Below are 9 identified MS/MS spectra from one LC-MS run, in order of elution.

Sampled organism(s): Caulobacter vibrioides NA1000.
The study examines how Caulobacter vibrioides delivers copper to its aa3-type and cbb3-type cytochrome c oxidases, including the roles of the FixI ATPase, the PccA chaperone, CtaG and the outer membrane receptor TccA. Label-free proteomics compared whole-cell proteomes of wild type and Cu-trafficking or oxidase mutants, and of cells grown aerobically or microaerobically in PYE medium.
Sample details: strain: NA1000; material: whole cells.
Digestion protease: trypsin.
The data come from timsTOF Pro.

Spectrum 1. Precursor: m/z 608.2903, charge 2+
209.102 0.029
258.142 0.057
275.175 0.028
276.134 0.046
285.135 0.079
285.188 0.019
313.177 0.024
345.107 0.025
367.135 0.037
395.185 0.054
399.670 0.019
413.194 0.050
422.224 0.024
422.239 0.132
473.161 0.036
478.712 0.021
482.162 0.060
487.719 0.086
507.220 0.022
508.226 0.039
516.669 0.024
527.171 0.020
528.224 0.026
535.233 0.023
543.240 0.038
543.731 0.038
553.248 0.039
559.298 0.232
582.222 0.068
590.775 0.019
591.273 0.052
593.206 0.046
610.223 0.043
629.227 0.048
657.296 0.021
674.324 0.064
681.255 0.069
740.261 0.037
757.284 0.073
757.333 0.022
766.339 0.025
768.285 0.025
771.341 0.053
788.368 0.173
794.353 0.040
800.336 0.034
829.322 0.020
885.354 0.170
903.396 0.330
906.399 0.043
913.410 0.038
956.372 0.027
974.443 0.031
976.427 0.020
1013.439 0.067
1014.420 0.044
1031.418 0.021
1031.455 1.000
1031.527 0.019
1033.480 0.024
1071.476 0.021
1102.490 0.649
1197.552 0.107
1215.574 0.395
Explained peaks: y2 at 275.175, y3 at 422.239, y4 at 559.298, y5 at 674.324, y6 at 788.368, y7 at 903.396, y8 at 974.443, y8 2+ at 487.719, y9 at 1031.455, y10 at 1102.490, b10 2+ at 535.233, y2-NH3 at 258.142, y6-NH3 at 771.341, y8-H2O 2+ at 478.712, y9-H2O at 1013.439, y9-NH3 at 1014.420, y9-H2O 2+ at 507.220, y10-NH3 2+ at 543.240, parent at 1215.574, int FQ at 276.134, int HF at 285.135, int DND at 345.107, int NDH at 367.135, int HFQ at 413.194, int DNDH at 482.162
Putative peptide: LAGADNDHFQK
Est. probability: 99%
Alternative assignments: n/a
Matched intensity: 71%; Source protein: Octaprenyl diphosphate synthase (CCNA_02198, A0A0H3C986); Organism: Caulobacter vibrioides

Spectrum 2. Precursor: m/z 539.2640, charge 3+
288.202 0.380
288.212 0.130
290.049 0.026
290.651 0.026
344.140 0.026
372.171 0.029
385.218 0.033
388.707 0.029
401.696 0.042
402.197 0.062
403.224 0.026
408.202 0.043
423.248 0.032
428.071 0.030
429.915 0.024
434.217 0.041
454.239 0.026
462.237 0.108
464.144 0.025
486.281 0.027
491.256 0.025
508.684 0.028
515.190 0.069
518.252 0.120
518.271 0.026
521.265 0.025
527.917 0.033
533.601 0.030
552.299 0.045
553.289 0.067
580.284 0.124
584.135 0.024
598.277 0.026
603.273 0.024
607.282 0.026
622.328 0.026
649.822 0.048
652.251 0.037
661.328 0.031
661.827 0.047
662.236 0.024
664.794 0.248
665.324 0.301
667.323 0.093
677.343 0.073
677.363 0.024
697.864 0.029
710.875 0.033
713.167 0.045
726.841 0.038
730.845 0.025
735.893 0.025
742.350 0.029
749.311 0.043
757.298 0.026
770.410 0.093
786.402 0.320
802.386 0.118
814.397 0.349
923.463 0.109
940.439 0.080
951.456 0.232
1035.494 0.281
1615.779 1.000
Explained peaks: y2 at 288.202, y3 at 403.224, y4 at 518.252, y5 at 665.324, y6 at 802.386, y6 2+ at 401.696, y10 2+ at 661.328, b4 at 580.284, b4 2+ at 290.651, b5 at 677.343, b6 at 814.397, b7 at 951.456, b9 2+ at 607.282, b10 2+ at 664.794, y3-H2O at 385.218, b3-NH3 at 434.217, b9-H2O 2+ at 598.277, a3 at 423.248, a6 at 786.402, a7 at 923.463, parent at 1615.779, int HFDD at 515.190, y10 2+ isotope at 661.827
Putative peptide: FFREPHHFDDLR
Est. probability: 99%
Alternative assignments: n/a
Matched intensity: 66%; Source protein: Chemotaxis protein methyltransferase (CCNA_00444, A0A0H3C6W0); Organism: Caulobacter vibrioides

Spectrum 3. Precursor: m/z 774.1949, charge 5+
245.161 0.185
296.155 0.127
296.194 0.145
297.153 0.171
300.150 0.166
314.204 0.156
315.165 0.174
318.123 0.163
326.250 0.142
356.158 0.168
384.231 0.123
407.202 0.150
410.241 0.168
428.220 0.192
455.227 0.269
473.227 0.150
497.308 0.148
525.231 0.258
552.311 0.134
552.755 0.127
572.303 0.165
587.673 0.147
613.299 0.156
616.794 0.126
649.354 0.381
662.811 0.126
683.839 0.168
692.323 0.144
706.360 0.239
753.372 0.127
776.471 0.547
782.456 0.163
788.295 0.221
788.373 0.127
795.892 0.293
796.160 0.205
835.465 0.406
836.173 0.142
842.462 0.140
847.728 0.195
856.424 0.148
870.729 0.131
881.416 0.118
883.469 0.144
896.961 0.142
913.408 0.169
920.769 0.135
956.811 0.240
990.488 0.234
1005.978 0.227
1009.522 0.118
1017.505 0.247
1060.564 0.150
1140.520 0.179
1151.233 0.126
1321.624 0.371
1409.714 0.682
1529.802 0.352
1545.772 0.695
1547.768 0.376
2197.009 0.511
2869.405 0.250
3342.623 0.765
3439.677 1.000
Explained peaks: y4 at 552.311, y5 at 649.354, y9 at 1060.564, y12 at 1409.714, y19 at 2197.009, y22 3+ at 847.728, y23 2+ at 1321.624, y23 3+ at 881.416, y25 3+ at 956.811, y31 at 3439.677, b3 at 315.165, b29 2+ at 1545.772, b3-H2O at 297.153, b4-H2O at 410.241, b9-NH3 at 883.469
Putative peptide: NVTIVGSQTVLLTDTKPDHGEHDPHDEGPKPLEYK
Est. probability: 90%
Alternative assignments: n/a
Matched intensity: 34%; Source protein: Stalk cross-band protein StpD (stpD, A0A0H3C9Z9); Organism: Caulobacter vibrioides

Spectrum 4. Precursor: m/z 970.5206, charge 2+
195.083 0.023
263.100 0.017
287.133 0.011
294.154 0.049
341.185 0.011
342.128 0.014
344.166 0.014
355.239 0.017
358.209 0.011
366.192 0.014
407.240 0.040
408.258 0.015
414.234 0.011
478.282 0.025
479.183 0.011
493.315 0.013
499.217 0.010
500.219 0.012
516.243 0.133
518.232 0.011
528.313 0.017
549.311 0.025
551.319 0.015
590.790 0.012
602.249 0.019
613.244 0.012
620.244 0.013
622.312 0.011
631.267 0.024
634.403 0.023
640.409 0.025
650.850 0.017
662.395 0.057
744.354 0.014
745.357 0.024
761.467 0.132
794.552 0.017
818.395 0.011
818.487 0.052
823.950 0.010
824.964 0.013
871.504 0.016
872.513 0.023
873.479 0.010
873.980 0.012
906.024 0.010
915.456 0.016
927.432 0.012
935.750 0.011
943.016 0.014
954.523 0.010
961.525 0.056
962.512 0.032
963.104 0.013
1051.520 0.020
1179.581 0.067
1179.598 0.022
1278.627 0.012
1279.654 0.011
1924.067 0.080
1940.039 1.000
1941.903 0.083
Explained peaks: y4 at 516.243, y5 at 631.267, y6 at 744.354, y9 at 1051.520, y11 at 1179.581, y12 at 1278.627, y16 2+ at 823.950, y17 2+ at 873.479, b3 at 294.154, b4 at 407.240, b5 at 478.282, b6 at 549.311, b7 at 662.395, b8 at 761.467, b9 at 818.487, y4-NH3 at 499.217, b10-H2O at 871.504, a7 at 634.403, parent-H2O 2+ at 961.525, parent at 1940.039, int DPE at 342.128, y17 2+ isotope at 873.980
Putative peptide: GHVIAALVGAHAVLDPEDR
Est. probability: 99%
Alternative assignments: n/a
Matched intensity: 71%; Source protein: Cobyric acid synthase (cobQ, A0A0H3C8A6); Organism: Caulobacter vibrioides

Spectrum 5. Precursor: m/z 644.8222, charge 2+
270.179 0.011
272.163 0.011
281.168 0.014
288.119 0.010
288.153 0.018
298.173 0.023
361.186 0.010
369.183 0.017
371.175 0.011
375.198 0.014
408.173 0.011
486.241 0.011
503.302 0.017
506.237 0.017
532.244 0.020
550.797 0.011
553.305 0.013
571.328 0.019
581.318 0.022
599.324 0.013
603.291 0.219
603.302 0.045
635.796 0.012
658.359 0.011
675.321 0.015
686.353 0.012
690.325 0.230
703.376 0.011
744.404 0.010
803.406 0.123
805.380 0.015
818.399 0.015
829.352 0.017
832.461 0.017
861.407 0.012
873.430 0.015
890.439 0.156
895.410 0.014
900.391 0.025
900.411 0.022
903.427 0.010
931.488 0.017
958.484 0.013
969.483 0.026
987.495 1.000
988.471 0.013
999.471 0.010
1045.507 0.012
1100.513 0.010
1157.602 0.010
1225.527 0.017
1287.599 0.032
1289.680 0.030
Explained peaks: y3 at 375.198, y4 at 506.237, y5 at 603.291, y6 at 690.325, y7 at 803.406, y8 at 890.439, y9 at 987.495, y10 2+ at 550.797, y11 at 1157.602, b5 at 486.241, b6 at 599.324, b7 at 686.353, y9-H2O at 969.483, b6-H2O at 581.318, a6 at 571.328, a7 at 658.359, int SIS at 288.153
Putative peptide: MGLPSISPMAER
Est. probability: 99%
Alternative assignments: n/a
Matched intensity: 77%; Source protein: Dihydroorotase (CCNA_02526, A0A0H3CAV9); Organism: Caulobacter vibrioides

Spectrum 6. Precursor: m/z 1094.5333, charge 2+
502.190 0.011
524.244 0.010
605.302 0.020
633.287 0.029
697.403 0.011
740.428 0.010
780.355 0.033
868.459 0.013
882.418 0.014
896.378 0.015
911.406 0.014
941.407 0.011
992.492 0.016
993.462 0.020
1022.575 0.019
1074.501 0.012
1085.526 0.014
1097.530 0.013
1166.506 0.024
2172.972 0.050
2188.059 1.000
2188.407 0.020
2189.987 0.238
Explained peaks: y7 at 697.403, y10 at 1022.575, y19 2+ at 992.492, b6 at 633.287, b7 at 780.355, b11 at 1166.506, b5-H2O at 502.190, parent-H2O 2+ at 1085.526, parent at 2188.059
Putative peptide: FGDAELFDAEAPVEHAVSVGK
Est. probability: 90%
Alternative assignments: n/a
Matched intensity: 71%; Source protein: DUF2849 domain-containing protein (CCNA_01176, A0A0H3C8U1); Organism: Caulobacter vibrioides

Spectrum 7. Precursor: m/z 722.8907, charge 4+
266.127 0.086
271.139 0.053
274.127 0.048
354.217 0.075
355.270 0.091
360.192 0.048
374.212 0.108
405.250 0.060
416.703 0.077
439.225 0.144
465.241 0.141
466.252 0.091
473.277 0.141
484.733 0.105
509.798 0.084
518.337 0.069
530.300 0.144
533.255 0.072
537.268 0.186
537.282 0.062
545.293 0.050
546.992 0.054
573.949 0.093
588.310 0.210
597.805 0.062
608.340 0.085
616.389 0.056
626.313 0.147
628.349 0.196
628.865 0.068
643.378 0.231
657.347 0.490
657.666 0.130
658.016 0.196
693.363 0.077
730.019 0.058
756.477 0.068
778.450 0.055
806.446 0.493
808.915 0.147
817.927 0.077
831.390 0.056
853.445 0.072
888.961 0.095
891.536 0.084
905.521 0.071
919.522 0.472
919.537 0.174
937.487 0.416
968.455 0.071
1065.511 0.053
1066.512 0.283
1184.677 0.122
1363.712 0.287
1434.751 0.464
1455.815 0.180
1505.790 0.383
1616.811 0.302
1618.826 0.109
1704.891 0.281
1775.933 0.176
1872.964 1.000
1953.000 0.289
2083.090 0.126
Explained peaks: y6 at 588.310, y8 at 831.390, y9 at 968.455, y9 2+ at 484.733, y10 at 1065.511, y10 2+ at 533.255, y13 at 1363.712, y14 at 1434.751, y15 at 1505.790, y16 3+ at 545.293, y17 at 1704.891, y18 at 1775.933, y19 at 1872.964, y20 3+ at 657.347, y21 at 2083.090, b3 at 374.212, b4 at 537.268, b6 at 693.363, b7 at 806.446, b8 at 919.522, b11 at 1184.677, y16-NH3 at 1616.811, y16-NH3 2+ at 808.915, y20-NH3 at 1953.000, a7 at 778.450, a8 at 891.536, int HQ at 266.127, int AAQ at 271.139, int PIYV at 473.277, int PIYVG at 530.300
Putative peptide: YPIYVGLLPPAAQAALGKPHQDGVGAER
Est. probability: 99%
Alternative assignments: n/a
Matched intensity: 63%; Source protein: Arginine N-succinyltransferase, beta chain (CCNA_00617, A0A0H3C7E0); Organism: Caulobacter vibrioides

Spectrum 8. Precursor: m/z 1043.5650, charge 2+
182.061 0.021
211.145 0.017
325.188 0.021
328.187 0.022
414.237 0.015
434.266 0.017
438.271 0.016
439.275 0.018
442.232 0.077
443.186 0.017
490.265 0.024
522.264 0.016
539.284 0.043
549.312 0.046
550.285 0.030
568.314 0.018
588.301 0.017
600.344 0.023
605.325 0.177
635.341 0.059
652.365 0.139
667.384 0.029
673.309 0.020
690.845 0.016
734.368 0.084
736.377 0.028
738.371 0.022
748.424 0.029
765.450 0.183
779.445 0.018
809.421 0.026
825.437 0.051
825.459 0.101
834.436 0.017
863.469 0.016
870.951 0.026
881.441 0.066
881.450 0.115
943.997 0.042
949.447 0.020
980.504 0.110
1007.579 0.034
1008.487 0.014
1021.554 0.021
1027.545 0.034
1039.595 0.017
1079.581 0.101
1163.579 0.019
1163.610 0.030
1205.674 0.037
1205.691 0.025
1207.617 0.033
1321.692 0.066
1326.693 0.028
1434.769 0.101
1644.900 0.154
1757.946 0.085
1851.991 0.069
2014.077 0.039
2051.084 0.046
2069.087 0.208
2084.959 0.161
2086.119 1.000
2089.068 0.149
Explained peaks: y4 at 434.266, y6 at 605.325, y7 at 734.368, y8 at 881.441, y9 at 980.504, y10 at 1079.581, y11 at 1207.617, y12 at 1321.692, y13 at 1434.769, y15 at 1644.900, b3 at 328.187, b4 at 442.232, b5 at 539.284, b6 at 652.365, b7 at 765.450, b11 at 1205.691, y6-NH3 at 588.301, b5-NH3 at 522.264, b6-NH3 at 635.341, b7-NH3 at 748.424, a4 at 414.237, parent at 2086.119, int NPI at 325.188, int NPII at 438.271
Putative peptide: VVENPIINQVVFEGNSSLK
Est. probability: 99%
Alternative assignments: n/a
Matched intensity: 59%; Source protein: Outer membrane protein assembly factor BamA (bamA, A0A0H3C9L0); Organism: Caulobacter vibrioides

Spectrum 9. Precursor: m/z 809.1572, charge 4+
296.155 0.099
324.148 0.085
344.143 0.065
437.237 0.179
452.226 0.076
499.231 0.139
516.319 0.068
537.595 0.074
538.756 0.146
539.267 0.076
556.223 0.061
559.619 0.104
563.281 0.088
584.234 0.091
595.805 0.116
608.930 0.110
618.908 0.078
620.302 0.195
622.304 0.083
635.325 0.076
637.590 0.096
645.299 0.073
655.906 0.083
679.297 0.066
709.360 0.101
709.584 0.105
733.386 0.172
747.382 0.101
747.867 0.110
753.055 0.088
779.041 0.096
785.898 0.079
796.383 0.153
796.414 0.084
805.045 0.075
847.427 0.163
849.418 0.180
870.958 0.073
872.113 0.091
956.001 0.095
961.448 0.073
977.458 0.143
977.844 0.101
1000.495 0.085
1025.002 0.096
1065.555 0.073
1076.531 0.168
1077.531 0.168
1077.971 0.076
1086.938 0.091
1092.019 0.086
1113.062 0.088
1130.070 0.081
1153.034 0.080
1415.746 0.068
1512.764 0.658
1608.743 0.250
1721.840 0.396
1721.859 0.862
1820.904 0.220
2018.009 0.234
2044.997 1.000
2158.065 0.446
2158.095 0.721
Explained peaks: y5 at 620.302, y6 at 733.386, y8 at 977.458, y9 at 1076.531, y9 2+ at 538.756, y13 at 1512.764, b4 at 452.226, b13 2+ at 747.382, b14 at 1608.743, b15 at 1721.859, b18 at 2044.997, b19 at 2158.095, b20 3+ at 753.055, b23 3+ at 872.113, y13-H2O 2+ at 747.867, b14-NH3 2+ at 796.383, int VED at 344.143, int LPPE at 437.237, y9 isotope at 1077.531
Putative peptide: LHSNYFRPGGVHQDLPPELVEDIDTWAK
Est. probability: 90%
Alternative assignments: n/a
Matched intensity: 52%; Source protein: NADH-quinone oxidoreductase subunit D (nuoD, Q9A6X4); Organism: Caulobacter vibrioides